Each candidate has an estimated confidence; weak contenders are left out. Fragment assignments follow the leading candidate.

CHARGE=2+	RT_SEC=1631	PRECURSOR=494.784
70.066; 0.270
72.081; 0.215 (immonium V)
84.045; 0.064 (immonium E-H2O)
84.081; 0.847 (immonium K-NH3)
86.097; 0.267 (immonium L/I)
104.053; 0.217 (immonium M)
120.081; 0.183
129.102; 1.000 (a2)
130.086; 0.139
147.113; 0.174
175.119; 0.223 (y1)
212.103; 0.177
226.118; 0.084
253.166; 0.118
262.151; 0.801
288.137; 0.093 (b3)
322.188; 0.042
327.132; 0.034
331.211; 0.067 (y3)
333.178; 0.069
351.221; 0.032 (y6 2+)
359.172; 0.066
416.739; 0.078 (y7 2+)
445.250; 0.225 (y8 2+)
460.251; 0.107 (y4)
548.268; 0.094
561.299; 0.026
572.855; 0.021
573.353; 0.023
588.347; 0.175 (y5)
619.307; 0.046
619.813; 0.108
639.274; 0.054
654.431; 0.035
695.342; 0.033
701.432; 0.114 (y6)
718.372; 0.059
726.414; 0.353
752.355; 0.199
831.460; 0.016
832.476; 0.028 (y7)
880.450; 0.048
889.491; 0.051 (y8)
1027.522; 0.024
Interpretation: VGMLKEGVR
Est. probability: 99%
Modifications: none; Molecular formula: C42H77N13O12S; Explained intensity: 54%; Bonds covered: 7 of 8; Precursor neutral mass: 987.553 Da; Order taken from the database: G7-V8
Further peaks fit a co-eluting peptide: KDPNFKGFSGAGEK [z=3] - y1 147.11, y3 333.18, y6 548.27, y8 752.36, y9 880.45, y10 1027.52

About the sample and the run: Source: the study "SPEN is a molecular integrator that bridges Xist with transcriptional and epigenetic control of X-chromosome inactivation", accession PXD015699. Sample organism: Mus musculus. Sample details: material: nuclear extract; extract: GFP-trap immunoprecipitate. Digest: trypsin. Instrument = Q Exactive HF-X; fragmentation = HCD.